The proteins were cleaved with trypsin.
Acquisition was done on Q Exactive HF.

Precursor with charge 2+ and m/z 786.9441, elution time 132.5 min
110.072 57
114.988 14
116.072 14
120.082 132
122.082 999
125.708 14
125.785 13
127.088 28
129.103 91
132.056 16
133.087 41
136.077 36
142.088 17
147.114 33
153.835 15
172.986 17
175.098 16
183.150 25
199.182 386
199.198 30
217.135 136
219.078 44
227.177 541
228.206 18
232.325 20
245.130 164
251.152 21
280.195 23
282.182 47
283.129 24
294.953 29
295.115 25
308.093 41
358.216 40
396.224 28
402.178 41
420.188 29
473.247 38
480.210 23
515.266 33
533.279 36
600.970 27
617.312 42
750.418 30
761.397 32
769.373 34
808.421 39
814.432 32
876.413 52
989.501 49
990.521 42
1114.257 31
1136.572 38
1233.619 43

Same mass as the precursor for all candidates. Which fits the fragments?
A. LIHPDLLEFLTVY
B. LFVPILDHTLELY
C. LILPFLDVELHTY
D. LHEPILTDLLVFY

The answer is C, LILPFLDVELHTY.

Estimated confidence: 0.99
Identified fragments: y2 = 283.129; y3 = 420.188; y4 = 533.279; y6 = 761.397; y7 = 876.413; y8 = 989.501; y9 = 1136.572; y10 = 1233.619; y10++ = 617.312; b2 = 227.177; y3-H2O = 402.178; y4-H2O = 515.266; a2 = 199.182; int. PF-CO = 217.135; int. PF = 245.130; int. LH = 251.152; int. LPF = 358.216; immonium H = 110.072; immonium F = 120.082; immonium Y = 136.077